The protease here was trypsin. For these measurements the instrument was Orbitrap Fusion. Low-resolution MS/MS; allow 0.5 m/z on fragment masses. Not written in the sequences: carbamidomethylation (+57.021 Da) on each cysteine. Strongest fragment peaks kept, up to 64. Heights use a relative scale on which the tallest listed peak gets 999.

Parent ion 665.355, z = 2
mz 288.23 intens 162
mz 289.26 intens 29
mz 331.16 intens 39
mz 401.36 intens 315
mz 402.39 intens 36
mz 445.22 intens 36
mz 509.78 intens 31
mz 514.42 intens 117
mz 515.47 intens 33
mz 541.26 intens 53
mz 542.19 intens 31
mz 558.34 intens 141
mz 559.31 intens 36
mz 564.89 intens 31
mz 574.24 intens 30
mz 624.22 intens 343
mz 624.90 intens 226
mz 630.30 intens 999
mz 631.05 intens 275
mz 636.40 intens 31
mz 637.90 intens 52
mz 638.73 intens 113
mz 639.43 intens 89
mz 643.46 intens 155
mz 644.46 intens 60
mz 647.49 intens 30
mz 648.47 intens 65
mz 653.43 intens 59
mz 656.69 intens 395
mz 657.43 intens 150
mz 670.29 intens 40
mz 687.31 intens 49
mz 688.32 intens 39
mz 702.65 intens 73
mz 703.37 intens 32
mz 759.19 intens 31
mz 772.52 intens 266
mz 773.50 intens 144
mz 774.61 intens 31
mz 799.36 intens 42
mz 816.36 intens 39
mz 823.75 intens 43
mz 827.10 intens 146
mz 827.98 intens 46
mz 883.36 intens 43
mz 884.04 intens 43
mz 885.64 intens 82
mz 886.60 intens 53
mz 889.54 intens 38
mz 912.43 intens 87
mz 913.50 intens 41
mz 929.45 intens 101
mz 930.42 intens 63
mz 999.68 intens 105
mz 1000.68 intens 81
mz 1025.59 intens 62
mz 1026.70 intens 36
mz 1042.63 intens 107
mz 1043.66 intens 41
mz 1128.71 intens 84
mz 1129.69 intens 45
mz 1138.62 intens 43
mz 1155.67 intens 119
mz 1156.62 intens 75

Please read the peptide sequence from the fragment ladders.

With a charge of 2+, the precursor at m/z 665.355 amounts to 1328.695 Da as a neutral molecule.

y ions: C-terminus first, starting mass water plus a proton (19.018):
y2 288.23: +269.21 = a mass that would fit L/I + R
y3 401.36: +113.13 = L/I
y4 514.42: +113.06 = L/I
y5 643.46: +129.04 = E
y6 772.52: +129.06 = E
y7 885.64: +113.12 = L/I
y8 999.68: +114.04 = N
y9 1128.71: +129.03 = E
The last y ion falls 200.99 short of MH+, which corresponds to a mass that would fit N + S

The b series is read from the N-terminus and starts from a proton (1.007):
b ion 331.16: +330.15 = a gap, not read here
b ion 445.22: +114.06 = N
b ion 558.34: +113.12 = L/I
b ion 687.31: +128.97 = E
b ion 816.36: +129.05 = E
b ion 929.45: +113.09 = L/I
b ion 1042.63: +113.18 = L/I
b ion 1155.67: +113.04 = L/I
What is left from the last b ion to MH+ less water: 156.02 = R

From these steps alone: {200.99}ENLEELLLR. L = Leu or Ile.

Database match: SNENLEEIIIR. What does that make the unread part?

200.99 = SN (calculated 201.075)
Calculated mass 1328.694 Da; observed 1328.695 Da.

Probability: 0.99
What each peak is: 288.23: y2, 331.16: b3, 401.36: y3, 402.39: y3 isotope, 445.22: b4, 514.42: y4, 515.47: y4 isotope, 541.26: b5-NH3, 558.34: b5, 559.31: b5 isotope, 564.89: y9++, 643.46: y5, 644.46: y5 isotope, 656.69: p-H2O++, 670.29: b6-NH3, 687.31: b6, 772.52: y6, 773.50: y6 isotope, 799.36: b7-NH3, 816.36: b7, 885.64: y7, 886.60: y7 isotope, 912.43: b8-NH3, 913.50: b8-NH3 isotope, 929.45: b8, 930.42: b8 isotope, 999.68: y8, 1000.68: y8 isotope, 1025.59: b9-NH3, 1026.70: b9-NH3 isotope, 1042.63: b9, 1043.66: b9 isotope, 1128.71: y9, 1129.69: y9 isotope, 1138.62: b10-NH3, 1155.67: b10, 1156.62: b10 isotope